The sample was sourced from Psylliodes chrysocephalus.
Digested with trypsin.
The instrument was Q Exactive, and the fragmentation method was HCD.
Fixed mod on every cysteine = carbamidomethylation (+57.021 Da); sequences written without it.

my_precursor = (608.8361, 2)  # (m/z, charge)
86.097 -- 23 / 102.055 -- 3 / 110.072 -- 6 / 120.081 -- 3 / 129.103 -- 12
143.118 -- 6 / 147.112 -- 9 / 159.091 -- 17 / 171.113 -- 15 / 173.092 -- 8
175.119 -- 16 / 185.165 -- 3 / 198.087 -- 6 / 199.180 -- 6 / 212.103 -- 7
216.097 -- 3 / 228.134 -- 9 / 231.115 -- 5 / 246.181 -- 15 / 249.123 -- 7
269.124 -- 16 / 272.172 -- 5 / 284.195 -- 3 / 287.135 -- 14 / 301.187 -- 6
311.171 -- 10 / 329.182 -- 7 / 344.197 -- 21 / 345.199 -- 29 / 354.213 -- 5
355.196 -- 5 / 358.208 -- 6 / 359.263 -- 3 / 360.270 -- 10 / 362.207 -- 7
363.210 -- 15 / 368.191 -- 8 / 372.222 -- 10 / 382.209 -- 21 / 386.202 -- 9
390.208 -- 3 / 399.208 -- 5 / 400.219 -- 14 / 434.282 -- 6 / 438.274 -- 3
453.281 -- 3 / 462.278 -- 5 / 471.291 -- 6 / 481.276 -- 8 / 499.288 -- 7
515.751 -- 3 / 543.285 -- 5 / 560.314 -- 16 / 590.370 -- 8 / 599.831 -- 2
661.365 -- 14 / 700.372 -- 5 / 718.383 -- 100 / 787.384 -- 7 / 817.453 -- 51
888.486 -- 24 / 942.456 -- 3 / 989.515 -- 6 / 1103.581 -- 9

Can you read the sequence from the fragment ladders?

The neutral mass of the precursor (m/z 608.8361, 2+) is 1215.658 Da.

y ions: C-terminus first, starting mass water plus a proton (19.018):
y1 175.119: +156.101 = R
y3 390.208: +215.089 = possibly N + T, or Q + S (order not shown)
y5 560.314: +170.106 = possibly A + V, or G + L/I (order not shown)
y6 661.365: +101.051 = T
y7 718.383: +57.018 = G
y8 817.453: +99.070 = V
y9 888.486: +71.033 = A
y? 1103.581: +215.095 = possibly N + T, or Q + S (order not shown)
Last y -> MH+ (whole peptide): 113.08 = L/I

b series (read from the N-terminus; start 1.007, a proton):
b2 171.113: +170.106 = possibly A + V, or G + L/I (order not shown)
b3 228.134: +57.021 = G
b4 329.182: +101.048 = T
b5 400.219: +71.037 = A
b6 499.288: +99.069 = V

Between the cleavages of b 171.113 and y 1103.581, by the precursor mass: 57.02 = G

Partial sequence: LGGTAVGT(170.106 Da)(215.089 Da)R. Each L may be isoleucine.

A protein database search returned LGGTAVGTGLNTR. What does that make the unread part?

- GL: calculated 170.106, observed 170.106
- NT: calculated 215.091, observed 215.089
Whole peptide: calculated 1215.657 Da, measured 1215.658.

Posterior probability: 99%
Ion assignments: 86.097 is L/I immonium, 143.118 is a(2), 171.113 is b(2), 173.092 is internal-TA, 175.119 is y(1), 198.087 is internal-NT-H2O, 216.097 is internal-NT, 228.134 is b(3), 287.135 is internal-GGTA, 301.187 is a(4), 311.171 is b(4)-H2O, 329.182 is b(4), 372.222 is a(5), 382.209 is b(5)-H2O, 386.202 is internal-TGLN, 390.208 is y(3), 400.219 is b(5), 471.291 is a(6), 481.276 is b(6)-H2O, 499.288 is b(6), 543.285 is y(5)-NH3, 560.314 is y(5), 599.831 is prec-H2O(2+), 661.365 is y(6), 700.372 is y(7)-H2O, 718.383 is y(7), 817.453 is y(8), 888.486 is y(9), 1103.581 is y(12)